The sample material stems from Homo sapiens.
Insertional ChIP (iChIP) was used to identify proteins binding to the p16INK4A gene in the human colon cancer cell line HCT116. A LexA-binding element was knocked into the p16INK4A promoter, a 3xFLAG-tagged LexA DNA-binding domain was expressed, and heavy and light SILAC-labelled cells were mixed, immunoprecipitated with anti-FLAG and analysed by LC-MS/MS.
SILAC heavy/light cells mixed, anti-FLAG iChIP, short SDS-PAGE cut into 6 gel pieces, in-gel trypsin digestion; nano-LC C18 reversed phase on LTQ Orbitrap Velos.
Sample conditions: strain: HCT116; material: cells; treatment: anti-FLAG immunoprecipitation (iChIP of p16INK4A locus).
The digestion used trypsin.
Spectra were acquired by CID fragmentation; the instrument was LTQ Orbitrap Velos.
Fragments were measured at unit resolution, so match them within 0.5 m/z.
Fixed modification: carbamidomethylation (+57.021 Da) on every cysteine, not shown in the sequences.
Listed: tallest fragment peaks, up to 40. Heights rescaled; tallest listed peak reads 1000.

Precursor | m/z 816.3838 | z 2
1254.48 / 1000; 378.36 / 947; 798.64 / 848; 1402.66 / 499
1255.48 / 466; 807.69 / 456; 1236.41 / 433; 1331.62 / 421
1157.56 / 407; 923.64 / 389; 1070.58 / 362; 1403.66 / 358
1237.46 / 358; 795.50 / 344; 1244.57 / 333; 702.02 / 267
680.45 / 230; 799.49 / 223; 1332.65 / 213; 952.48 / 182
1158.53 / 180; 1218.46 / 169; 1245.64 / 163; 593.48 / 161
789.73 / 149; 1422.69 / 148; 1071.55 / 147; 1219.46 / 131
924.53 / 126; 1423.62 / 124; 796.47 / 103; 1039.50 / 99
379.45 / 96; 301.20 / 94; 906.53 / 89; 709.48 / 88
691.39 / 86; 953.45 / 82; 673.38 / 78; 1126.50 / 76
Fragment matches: 378.36 = y4; 593.48 = y6; 680.45 = y7; 795.50 = y8; 923.64 = y9; 1070.58 = y10; 1157.56 = y11; 1244.57 = y12; 1331.62 = y13; 1402.66 = y14; 702.02 = y14^2+; 301.20 = b3; 709.48 = b7; 952.48 = b9; 1039.50 = b10; 1126.50 = b11; 1254.48 = b12; 1422.69 = b14; 906.53 = y9-NH3; 691.39 = b7-H2O; 807.69 = precursor-H2O^2+; 379.45 = y4 isotope; 796.47 = y8 isotope; 924.53 = y9 isotope; 953.45 = b9 isotope; 1071.55 = y10 isotope; 1158.53 = y11 isotope; 1245.64 = y12 isotope; 1255.48 = b12 isotope; 1332.65 = y13 isotope; 1403.66 = y14 isotope; 1423.62 = b14 isotope
Proposed peptide: TQASSSFQDSSQPAGK[+6.0201] - confident, 99%
Modifications: a heavy SILAC label on K16; Formula: C60[13C]6H104N20O28; Monoisotopic mass: 1630.7530 Da; Precursor mass error: +0.0 ppm; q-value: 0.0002; From protein: 28S rRNA (cytosine(4447)-C(5))-methyltransferase (NOP2, P46087); Position in protein: 670-685; Taxon: Homo sapiens; Precursor neutral mass: 1630.753 Da